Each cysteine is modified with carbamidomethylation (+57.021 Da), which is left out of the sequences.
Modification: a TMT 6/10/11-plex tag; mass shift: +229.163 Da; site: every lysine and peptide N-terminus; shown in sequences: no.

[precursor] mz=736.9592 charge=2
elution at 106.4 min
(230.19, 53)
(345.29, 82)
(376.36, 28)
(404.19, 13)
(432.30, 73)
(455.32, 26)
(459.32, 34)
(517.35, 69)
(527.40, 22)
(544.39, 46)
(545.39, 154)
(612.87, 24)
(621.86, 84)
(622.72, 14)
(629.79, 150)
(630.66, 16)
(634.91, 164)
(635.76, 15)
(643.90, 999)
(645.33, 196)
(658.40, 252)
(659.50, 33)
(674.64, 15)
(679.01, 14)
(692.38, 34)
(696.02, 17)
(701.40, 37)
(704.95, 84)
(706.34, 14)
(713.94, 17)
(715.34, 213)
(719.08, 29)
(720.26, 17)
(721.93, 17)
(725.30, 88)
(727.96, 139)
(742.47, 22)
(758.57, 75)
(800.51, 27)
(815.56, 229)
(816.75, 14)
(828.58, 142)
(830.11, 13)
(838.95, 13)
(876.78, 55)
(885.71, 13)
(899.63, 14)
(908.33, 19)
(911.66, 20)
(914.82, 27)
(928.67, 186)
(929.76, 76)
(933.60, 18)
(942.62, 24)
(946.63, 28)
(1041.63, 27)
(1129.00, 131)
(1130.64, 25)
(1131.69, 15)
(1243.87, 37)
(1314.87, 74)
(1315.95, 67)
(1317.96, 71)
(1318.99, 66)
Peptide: DSILGITKPA
Confidence in the match: near certain, 99%
Formula: C61[13C]8H119N13[15N]2O19 | Calculated mass: 1471.9016 Da | Precursor error: +1.5 ppm | Backbone bonds with an ion: 8 of 9 | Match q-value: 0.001 | From protein: Histone H4 (PAPYR_1215, A0ABQ8UHJ3) | Organism: Paratrimastix pyriformis | Specificity: one end was not made by the enzyme | Residues the ladder does not order: P9-A10
Peak annotations:
345.29,b1
432.30,b2
517.35,a3
544.39,y3
545.39,b3
643.90,b8 2+
645.33,y4
658.40,b4
659.50,b4 M+1
715.34,b5
727.96,precursor-H2O 2+
758.57,y5
800.51,a6
815.56,y6
816.75,y6 M+1
828.58,b6
928.67,y7
1041.63,y8

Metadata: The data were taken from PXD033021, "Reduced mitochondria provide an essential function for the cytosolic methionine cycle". Species of origin: Paratrimastix pyriformis. Differential centrifugation fractions (9 pellets plus cytosol); SP3 trypsin digestion; TMT10plex labelling; pooled and high-pH reversed-phase fractionated into 8 fractions; nanoLC on 50 cm EASY-Spray column, Orbitrap Fusion SPS-MS3. The sample: material: cells; tmt channels: differential centrifugation subcellular fractions (LOPIT). Protease for the digest: trypsin. Fragment spectra were generated by CID and measured on Orbitrap Fusion. Expect fragment mass errors of up to 0.5 m/z.